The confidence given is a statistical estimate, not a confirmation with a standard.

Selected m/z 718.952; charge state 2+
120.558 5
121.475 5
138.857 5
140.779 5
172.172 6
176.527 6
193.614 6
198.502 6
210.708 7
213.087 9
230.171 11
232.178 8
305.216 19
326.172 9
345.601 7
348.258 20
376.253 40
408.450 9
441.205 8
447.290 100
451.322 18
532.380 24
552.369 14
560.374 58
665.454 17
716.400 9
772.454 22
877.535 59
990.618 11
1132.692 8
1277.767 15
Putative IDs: {"[+304.2071]-AALPDLTK[+304.2071]": "near certain, 99%"}
Mods: a TMTpro tag on the N-terminus and a TMTpro tag on K8
Calculated mass: 1435.8896 Da
Share of listed intensity explained: 77%
Cleavages seen: 6 of 7
From protein: DnaJ homolog subfamily C member 3 (Dnajc3, Q91YW3)
Position in protein: 89-96
Taxon: Mus musculus
Residues whose order the peaks leave open: P4-D5
Fragment ions: y1 451.322; y2 552.369; y3 665.454; y5 877.535; y6 990.618; b1 376.253; b2 447.290; b3 560.374; b5 772.454; a1 348.258; a3 532.380; internal PD 213.087; internal LPD 326.172; whole tag 305.216

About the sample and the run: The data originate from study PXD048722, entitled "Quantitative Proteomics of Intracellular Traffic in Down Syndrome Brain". The sample under study is from Mus musculus. Recorded for this sample: strain: Ts65Dn x B6C3F1 offspring; material: cerebral cortex synaptic fraction; extract: Triton-insoluble synaptic fraction. The digesting enzyme was trypsin. What were the spectra measured on? Orbitrap Fusion.